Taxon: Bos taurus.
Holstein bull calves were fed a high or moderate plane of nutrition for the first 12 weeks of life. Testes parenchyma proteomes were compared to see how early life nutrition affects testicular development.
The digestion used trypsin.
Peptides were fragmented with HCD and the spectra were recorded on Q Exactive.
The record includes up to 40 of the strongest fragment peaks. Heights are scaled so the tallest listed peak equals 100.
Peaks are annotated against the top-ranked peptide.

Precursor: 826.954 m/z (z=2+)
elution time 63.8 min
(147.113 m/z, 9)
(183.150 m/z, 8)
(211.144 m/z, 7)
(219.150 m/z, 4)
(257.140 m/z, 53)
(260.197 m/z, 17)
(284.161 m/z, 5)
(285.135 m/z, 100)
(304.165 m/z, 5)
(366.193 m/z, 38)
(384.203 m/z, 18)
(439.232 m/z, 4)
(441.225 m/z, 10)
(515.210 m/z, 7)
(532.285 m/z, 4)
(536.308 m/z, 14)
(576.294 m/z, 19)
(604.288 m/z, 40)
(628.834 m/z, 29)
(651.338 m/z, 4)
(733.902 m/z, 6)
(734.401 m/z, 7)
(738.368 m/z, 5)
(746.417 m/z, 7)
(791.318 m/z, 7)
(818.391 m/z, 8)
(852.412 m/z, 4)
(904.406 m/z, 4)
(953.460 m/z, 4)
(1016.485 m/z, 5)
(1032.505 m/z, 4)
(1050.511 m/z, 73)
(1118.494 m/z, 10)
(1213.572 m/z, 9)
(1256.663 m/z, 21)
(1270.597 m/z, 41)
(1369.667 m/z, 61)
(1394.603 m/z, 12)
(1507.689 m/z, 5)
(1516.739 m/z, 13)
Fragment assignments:
532.285: y5
746.417: y7 +TI
1256.663: y12
628.834: y12++
733.902: y14++ +PL
284.161: b3 +SVP
734.401: y14++ M+1
Interpretation: SVPLPAENVTITAGQR [low, 55%]